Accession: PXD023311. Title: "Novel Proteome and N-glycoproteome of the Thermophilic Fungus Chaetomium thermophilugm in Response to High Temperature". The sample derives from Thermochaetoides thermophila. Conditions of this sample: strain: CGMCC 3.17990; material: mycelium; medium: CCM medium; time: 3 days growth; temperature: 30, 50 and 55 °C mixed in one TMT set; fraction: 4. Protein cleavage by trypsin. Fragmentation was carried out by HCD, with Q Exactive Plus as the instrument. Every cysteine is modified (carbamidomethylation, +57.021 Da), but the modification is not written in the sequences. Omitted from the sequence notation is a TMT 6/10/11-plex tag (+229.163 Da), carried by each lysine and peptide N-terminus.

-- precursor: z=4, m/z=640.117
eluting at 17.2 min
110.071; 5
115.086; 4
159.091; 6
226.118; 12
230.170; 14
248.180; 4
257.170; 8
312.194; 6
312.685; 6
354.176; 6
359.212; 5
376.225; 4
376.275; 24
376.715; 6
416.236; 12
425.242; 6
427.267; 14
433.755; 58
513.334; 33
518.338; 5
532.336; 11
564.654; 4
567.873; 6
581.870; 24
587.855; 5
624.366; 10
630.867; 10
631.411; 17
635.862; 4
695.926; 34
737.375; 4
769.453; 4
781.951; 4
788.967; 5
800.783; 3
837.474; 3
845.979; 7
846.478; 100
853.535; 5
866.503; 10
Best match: EHKPLVVEWDPQQHK, firm, 99%
PTMs: only the fixed ones | Formula: C109[13C]12H188N27[15N]3O30 | Monoisotopic mass: 2556.4421 Da | Bond coverage: 10 of 14 | Taxon: Chaetomium thermophilum | Observed mass: 2556.439 Da
Fragment assignments: imm(H) (110.07); imm(W) (159.09); PQ internal (226.12); intact tag (230.17); y2 2+ (257.17); y3-NH3 2+ (312.69); PQQ internal (354.18); b1 (359.21); y1 (376.28); y4-NH3 2+ (376.72); y5-NH3 2+ (425.24); b3 2+ (427.27); y5 2+ (433.76); y2 (513.33); b5 2+ (532.34); b10 3+ (564.65); b6 2+ (581.87); y3-NH3 (624.37); prec-NH3 4+ (635.86); b8 2+ (695.93); y4 (769.45); b9 2+ (788.97); b10-H2O 2+ (837.47); b10 2+ (846.48); b3 (853.54); y5 (866.50)